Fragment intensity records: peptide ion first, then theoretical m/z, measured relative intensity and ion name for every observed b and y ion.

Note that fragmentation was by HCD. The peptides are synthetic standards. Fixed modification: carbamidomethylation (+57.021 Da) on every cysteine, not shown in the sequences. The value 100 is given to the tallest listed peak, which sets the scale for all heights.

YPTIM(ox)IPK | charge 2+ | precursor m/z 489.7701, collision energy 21
147.113 1 y1
244.166 8 y2
261.123 20 b2
357.250 1 y3
359.712 7 y6^2+
362.171 3 b3
408.238 100 y7^2+
475.255 2 b4
504.285 5 y4
617.369 7 y5
622.291 1 b5
718.417 39 y6
735.375 6 b6
815.470 19 y7
832.427 1 b7

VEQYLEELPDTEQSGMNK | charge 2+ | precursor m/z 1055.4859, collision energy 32
147.113 2 y1
229.118 17 b2
261.156 7 y2
357.177 41 b3
392.196 3 y3
449.218 8 y4
520.240 14 b4
536.250 19 y5
553.743 1 y10^2+
633.324 7 b5
664.308 12 y6
762.367 7 b6
793.351 6 y7
877.401 3 y15^2+
891.409 7 b7
894.399 17 y8
1004.494 2 b8
1009.425 5 y9
1106.478 100 y10
1219.562 21 y11
1348.605 12 y12
1477.647 15 y13
1590.732 10 y14
1753.795 3 y15

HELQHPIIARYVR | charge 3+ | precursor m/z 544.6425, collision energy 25
175.119 3 y1
267.109 29 b2
380.193 2 b3
494.309 12 y8^2+
508.251 6 b4
562.838 13 y9^2+
626.867 18 y10^2+
645.310 5 b5
683.409 100 y11^2+
729.404 6 b12^2+
747.931 57 y12^2+

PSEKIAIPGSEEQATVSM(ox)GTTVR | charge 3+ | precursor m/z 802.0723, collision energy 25
175.119 7 y1
274.187 3 y2
314.135 3 b3
340.673 1 y6^2+
370.221 1 b7^2+
375.235 7 y3
384.189 4 y7^2+
418.747 1 b8^2+
433.724 3 y8^2+
442.230 8 b4
476.283 3 y4
484.247 4 y9^2+
490.774 1 b10^2+
519.766 3 y10^2+
533.304 13 y5
555.295 10 b11^2+
555.314 10 b5
583.795 3 y11^2+
619.817 9 b12^2+
626.351 19 b6
648.317 2 y12^2+
680.340 11 y6
683.846 15 b13^2+
719.365 12 b14^2+
739.435 100 b7
767.372 60 y7
769.888 8 b15^2+
819.423 4 b16^2+
833.391 56 y16^2+
836.488 1 b8
862.939 1 b17^2+
866.440 22 y8
889.933 3 y17^2+
893.509 1 b9
925.452 1 y18^2+
967.488 29 y9
980.541 2 b10
1015.491 1 b20^2+
1038.525 18 y10
1109.584 4 b11
1166.583 7 y11
1238.626 5 b12
1295.626 2 y12
1366.685 1 b13
1437.722 2 b14
1538.770 1 b15

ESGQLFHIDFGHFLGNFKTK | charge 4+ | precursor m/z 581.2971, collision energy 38
147.113 43 y1
213.127 6 y5^3+
217.082 7 b2
248.160 91 y2
262.166 4 y4^2+
347.698 1 y6^2+
376.255 31 y3
477.774 7 y8^2+
514.246 7 b9^2+
523.324 22 y4
546.303 19 y9^2+
554.291 41 y14^3+
574.814 8 y10^2+
603.314 11 y15^3+
637.367 12 y5
641.009 4 y16^3+
648.348 22 y11^2+
694.388 100 y6
705.862 20 y12^2+
762.404 22 y13^2+
807.472 74 y7
830.933 17 y14^2+
904.468 4 y15^2+
954.541 53 y8
1091.600 4 y9
1295.690 5 y11
1410.716 7 y12
1523.801 2 y13

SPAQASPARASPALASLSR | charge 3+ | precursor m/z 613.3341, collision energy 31
175.119 11 y1
185.092 28 b2
256.129 20 b3
262.151 2 y2
375.235 3 y3
384.188 15 b4
407.743 6 y8^2+
455.225 5 b5
462.267 7 y4
512.762 8 b11^2+
533.304 10 y5
542.257 3 b6
596.807 5 b13^2+
646.388 4 y6
648.873 27 y13^2+
692.389 55 y14^2+
727.907 100 y15^2+
791.937 60 y16^2+
827.455 53 y17^2+
875.982 3 y18^2+
1024.517 4 b11

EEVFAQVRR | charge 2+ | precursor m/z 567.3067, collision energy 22
175.119 60 y1
259.092 16 b2
358.161 13 b3
388.730 9 y6^2+
438.264 100 y7^2+
502.785 77 y8^2+
629.384 11 y5
776.453 11 y6
959.495 50 b8

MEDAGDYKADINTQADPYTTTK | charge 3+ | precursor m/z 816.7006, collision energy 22
147.113 4 y1
248.160 6 y2
261.090 73 b2
349.208 8 y3
355.690 6 y6^2+
376.117 41 b3
447.154 27 b4
450.256 8 y4
504.176 5 b5
512.751 12 y9^2+
548.716 6 b10^2+
563.275 34 y10^2+
605.258 7 b11^2+
613.319 9 y5
619.203 11 b6
620.296 10 y11^2+
662.280 25 b12^2+
676.838 2 y12^2+
710.372 77 y6
712.804 34 b13^2+
769.870 2 y14^2+
776.833 38 b14^2+
782.266 6 b7
812.351 32 b15^2+
825.399 73 y7
833.918 7 y15^2+
869.865 24 b16^2+
896.436 100 y8
910.361 3 b8
915.449 17 y16^2+
918.391 1 b17^2+
972.963 8 y17^2+
981.398 3 b9
999.923 1 b18^2+
1001.474 48 y18^2+
1024.495 37 y9
1036.992 24 y19^2+
1050.447 2 b19^2+
1094.506 82 y20^2+
1096.425 10 b10
1125.542 21 y10
1151.494 2 b21^2+
1159.027 14 y21^2+
1209.509 19 b11
1239.585 10 y11
1323.552 17 b12
1424.600 5 b13

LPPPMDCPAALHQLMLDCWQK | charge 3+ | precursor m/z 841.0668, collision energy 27
147.113 3 y1
211.144 31 b2
308.197 3 b3
621.281 8 y4
651.317 3 b6
714.842 3 b13^2+
736.308 3 y5
849.392 3 y6
935.942 3 y15^2+
980.433 8 y7
1093.517 8 y8
1107.502 19 y18^2+
1124.015 3 b19^2+
1156.028 100 y19^2+
1204.555 3 y20^2+
1221.575 6 y9

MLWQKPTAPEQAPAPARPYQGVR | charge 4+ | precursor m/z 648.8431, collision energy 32
175.119 6 y1
245.132 4 b2
348.530 2 y9^3+
404.560 3 y11^3+
431.211 2 b3
522.291 15 y9^2+
546.290 10 y15^3+
557.809 4 y10^2+
559.270 2 b4
606.336 100 y11^2+
641.854 25 y12^2+
678.701 8 y19^3+
705.884 28 y13^2+
719.383 4 y6
770.405 13 y14^2+
783.413 3 y21^3+
818.931 17 y15^2+
854.450 2 y16^2+
904.974 2 y17^2+
953.500 36 y18^2+
956.502 9 b8
1017.548 2 y19^2+
1182.598 2 b10

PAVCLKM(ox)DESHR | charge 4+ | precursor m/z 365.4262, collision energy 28
156.593 29 y2^2+
169.097 39 b2
175.119 58 y1
200.109 49 y3^2+
264.630 11 y4^2+
268.166 23 b3
312.178 59 y2
322.143 7 y5^2+
335.191 2 b6^2+
395.661 9 y6^2+
397.846 11 y9^3+
399.210 77 y3
408.709 3 b7^2+
428.196 37 b4
430.869 15 y10^3+
454.548 12 y11^3+
459.709 25 y7^2+
466.222 37 b8^2+
516.251 31 y8^2+
528.253 25 y4
530.744 4 b9^2+
541.280 14 b5
574.260 2 b10^2+
596.266 100 y9^2+
643.279 24 y5
645.800 7 y10^2+
669.375 8 b6
790.315 17 y6
918.410 7 y7

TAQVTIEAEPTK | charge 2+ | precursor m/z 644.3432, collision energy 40
147.113 32 y1
173.092 37 b2
248.160 21 y2
301.151 23 b3
345.213 100 y3
400.219 3 b4
474.256 7 y4
545.293 15 y5
674.336 18 y6
787.420 6 y7
888.467 18 y8
987.536 6 y9

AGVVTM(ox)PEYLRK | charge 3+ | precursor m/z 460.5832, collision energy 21
129.066 5 b2
147.113 1 y1
228.134 12 b3
290.184 1 y4^2+
327.203 3 b4
403.232 3 y6^2+
476.750 7 y7^2+
527.273 50 y8^2+
576.808 100 y9^2+
579.361 2 y4
617.318 1 b11^2+
626.342 29 y10^2+
654.853 44 y11^2+
805.457 18 y6
952.492 1 y7
1053.540 1 y8